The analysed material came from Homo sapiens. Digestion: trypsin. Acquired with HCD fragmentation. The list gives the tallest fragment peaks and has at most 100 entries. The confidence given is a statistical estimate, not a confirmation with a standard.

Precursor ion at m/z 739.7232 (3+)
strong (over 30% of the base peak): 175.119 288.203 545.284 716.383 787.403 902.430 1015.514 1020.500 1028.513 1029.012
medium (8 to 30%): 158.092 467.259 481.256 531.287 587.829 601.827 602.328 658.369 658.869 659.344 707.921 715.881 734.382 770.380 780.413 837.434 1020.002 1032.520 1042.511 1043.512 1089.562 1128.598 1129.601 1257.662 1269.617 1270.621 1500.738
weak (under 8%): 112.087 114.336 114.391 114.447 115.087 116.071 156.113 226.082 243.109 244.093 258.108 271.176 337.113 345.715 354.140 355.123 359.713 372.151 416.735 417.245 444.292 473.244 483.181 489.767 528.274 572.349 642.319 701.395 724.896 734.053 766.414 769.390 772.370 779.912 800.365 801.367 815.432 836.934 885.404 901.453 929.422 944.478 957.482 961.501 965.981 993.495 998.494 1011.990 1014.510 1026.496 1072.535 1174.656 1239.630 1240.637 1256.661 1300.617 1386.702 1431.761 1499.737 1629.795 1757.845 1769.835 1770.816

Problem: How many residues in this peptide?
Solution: Number of residues: 15.

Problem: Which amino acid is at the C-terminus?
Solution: Residue: arginine (R).

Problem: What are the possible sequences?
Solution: (+304.21)-RQENEQLLDQNQEIR - 0.99

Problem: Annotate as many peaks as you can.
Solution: R-NH3 immonium (112.087), y1-NH3 (158.092), y1 (175.119), internal EN-H2O (226.082), internal QN (243.109), internal EN (244.093), internal QE (258.108), y2-NH3 (271.176), y2 (288.203), internal QEN-H2O (354.140), b3²⁺ (359.713), internal QEN (372.151), b4²⁺ (416.735), y3 (417.245), b5²⁺ (481.256), y4-NH3 (528.274), b6²⁺ (545.284), b2-NH3 (572.349), b7²⁺ (601.827), b7²⁺ M+1 (602.328), y5-NH3 (642.319), b8²⁺ (658.369), b8²⁺ M+1 (658.869), y5 (659.344), b3-NH3 (701.395), b9²⁺ (715.881), parent-NH3³⁺ (734.053), y6-H2O (769.390), y6-NH3 (770.380), b10²⁺ (779.912), y6 (787.403), b4-NH3 (815.432), b11²⁺ (836.934), y7-NH3 (885.404), y7 (902.430), b5-NH3 (944.478), b5 (961.501), y8-NH3 (998.494), y8 (1015.514), b6-NH3 (1072.535), b6 (1089.562), y9 (1128.598), y9 M+1 (1129.601), y10-NH3 (1239.630), y10-NH3 M+1 (1240.637), y10 (1256.661), y10 M+1 (1257.662), y12 (1499.737)

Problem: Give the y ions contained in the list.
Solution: y1, y2, y3, y5, y6, y7, y8, y9, y10 and y12.

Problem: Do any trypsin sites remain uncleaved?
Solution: 1 (after R1).

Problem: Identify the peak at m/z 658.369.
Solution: m/z 658.369 represents b8²⁺, namely the first 8 residues (RQENEQLL), charge 2+.

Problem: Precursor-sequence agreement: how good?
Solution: With a calculated m/z of 739.7229, the error comes to +0.3 ppm.